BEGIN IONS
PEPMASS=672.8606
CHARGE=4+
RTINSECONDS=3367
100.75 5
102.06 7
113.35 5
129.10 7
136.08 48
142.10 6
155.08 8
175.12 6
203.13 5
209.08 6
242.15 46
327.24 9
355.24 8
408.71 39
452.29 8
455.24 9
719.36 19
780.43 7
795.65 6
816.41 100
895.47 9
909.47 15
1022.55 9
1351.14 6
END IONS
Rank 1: GALIPLLQEAQEIYGYLPGEVMQR (very likely)
Elemental formula: C122H194N30O36S | Explained intensity: 76% | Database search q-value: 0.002 | Protein: NADH-quinone oxidoreductase subunit E (SAMN02745219_03255, A0A1M6LVU2) | Residues the ladder does not order: G1-L3, L6-L17, G19-Q23
Peaks accounted for: immonium E = 102.06, immonium Y = 136.08, int(PG) = 155.08, y1 = 175.12, b3 = 242.15, a4 = 327.24, b4 = 355.24, y7^2+ = 408.71, b5 = 452.29, y6 = 719.36, y7 = 816.41

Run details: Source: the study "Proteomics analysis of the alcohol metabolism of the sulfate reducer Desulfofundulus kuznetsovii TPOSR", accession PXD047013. Sample from Desulfofundulus sp. TPOSR. Sample conditions: strain: TPOSR (DSM 110707); genome: GCF_011393055.1; material: cells; treatment: lactate (20 mM) as electron donor; time: mid-exponential phase. Proteins were cut into peptides with trypsin. Which instrument and fragmentation? Orbitrap Exploris 480 and HCD.